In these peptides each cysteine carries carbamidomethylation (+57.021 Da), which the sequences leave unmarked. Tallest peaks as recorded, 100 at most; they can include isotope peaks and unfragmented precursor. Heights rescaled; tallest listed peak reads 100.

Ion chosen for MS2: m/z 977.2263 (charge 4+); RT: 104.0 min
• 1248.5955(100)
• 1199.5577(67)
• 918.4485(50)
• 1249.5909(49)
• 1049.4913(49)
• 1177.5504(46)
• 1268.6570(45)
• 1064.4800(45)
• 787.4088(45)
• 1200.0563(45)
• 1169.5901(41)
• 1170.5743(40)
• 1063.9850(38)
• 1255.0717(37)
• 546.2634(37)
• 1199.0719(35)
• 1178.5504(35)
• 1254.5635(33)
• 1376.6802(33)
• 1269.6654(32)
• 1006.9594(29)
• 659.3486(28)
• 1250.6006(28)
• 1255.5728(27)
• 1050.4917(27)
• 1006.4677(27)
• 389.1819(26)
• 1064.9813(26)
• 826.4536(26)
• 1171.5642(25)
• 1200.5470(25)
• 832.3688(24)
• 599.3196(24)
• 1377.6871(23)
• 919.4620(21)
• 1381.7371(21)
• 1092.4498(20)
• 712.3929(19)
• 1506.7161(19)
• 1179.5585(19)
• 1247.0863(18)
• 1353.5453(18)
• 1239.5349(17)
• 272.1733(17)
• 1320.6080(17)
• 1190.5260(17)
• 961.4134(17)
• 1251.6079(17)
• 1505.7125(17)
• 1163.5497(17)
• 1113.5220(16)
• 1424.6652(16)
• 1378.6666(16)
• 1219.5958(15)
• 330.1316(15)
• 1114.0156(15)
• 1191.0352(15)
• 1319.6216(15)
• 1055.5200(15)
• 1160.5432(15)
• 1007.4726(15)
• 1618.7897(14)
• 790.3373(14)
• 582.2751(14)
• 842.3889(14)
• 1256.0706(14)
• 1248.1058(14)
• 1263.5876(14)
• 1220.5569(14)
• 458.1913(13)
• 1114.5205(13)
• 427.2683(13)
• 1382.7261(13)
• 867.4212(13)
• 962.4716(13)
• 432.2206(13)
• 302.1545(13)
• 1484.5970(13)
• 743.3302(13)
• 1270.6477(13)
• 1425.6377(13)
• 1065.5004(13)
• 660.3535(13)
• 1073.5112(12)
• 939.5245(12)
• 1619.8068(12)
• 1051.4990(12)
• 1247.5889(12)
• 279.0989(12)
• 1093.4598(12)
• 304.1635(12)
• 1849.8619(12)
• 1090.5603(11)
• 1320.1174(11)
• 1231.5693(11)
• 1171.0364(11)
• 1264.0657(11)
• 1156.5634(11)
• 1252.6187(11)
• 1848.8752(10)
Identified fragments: y2 +ER (304.1635), y3 +Q (432.2206), y4 +N (546.2634), y5 +L (659.3486), y6 +Q (787.4088), y7 +M (918.4485), y8 +M (1049.4913), y9 +Q (1177.5504), y10 +A (1248.5955), y11 +K (1376.6802), y12 +E (1505.7125), y13 +L (1618.7897), y14^2 +D (867.4212), y15 +D (1848.8752), y16^2 +Y (1006.4677), y17^2 +D (1063.9850), y18^2 +V (1113.5220), y21^3 +QGN (842.3889), y22^2 +L (1319.6216), y27^3 (1065.5004), y30^3 +GDI (1160.5432), b4 (427.2683), b6 +GD (599.3196), b7 +I (712.3929), b8 +N (826.4536), b9 +I (939.5245), b11 +DD (1169.5901), b12 +V (1268.6570), b13 +L (1381.7371), y10-NH3 (1231.5693), y20-NH3^2 (1190.5260), y21-NH3^2 (1254.5635), internal-DY (279.0989), internal-DDV (330.1316), internal-NIDD (458.1913), y5 13C (660.3535), y8 13C (1050.4917), y8 13C2 (1051.4990), y17^2 13C (1064.4800), y17^2 13C2 (1064.9813), y18^2 13C (1114.0156), y18^2 13C2 (1114.5205), y9 13C (1178.5504), y9 13C2 (1179.5585), y20-NH3^2 13C (1191.0352), y10 13C (1249.5909), y10 13C2 (1250.6006), y10 13C3 (1251.6079), y21-NH3^2 13C (1255.0717), y21-NH3^2 13C2 (1255.5728), y21-NH3^2 13C3 (1256.0706), b12 13C (1269.6654), y22^2 13C (1320.1174), y22^2 13C2 (1320.6080), y11 13C (1377.6871), y12 13C (1506.7161), y13 13C (1619.8068)
Potential peptides:
1. GKQLGDINIDDVLQGNVDYDDLEKAQMMQLNQER (very strong, 99%)
Modified residues: none | Chemical formula: C163H265N47O60S2 | Monoisotopic mass: 3904.8571 Da | Intensity explained: 64% | Measured neutral mass: 3904.876 Da | Order not fixed by the main ion series: G1-L4, G5-D6, Q14-N16, E33-R34
Probably mixed in: EGGLNMNFMESYFCQK/2 at m/z 977.91, with y4 (582.2751), y6 (832.3688), y7 (961.4134), y8 (1092.4498)

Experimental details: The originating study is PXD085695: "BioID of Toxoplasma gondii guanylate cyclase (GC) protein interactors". organism=Toxoplasma gondii RH. Recorded for this sample: strain: RH; material: tachyzoites (purified from human foreskin fibroblasts); treatment: biotin 160 µM; time: 18 h; medium: D10 medium on human foreskin fibroblasts; extract: streptavidin pull-down of biotinylated proteins, on-bead trypsin digest. The proteins underwent trypsin digestion. The instrument used was Q Exactive.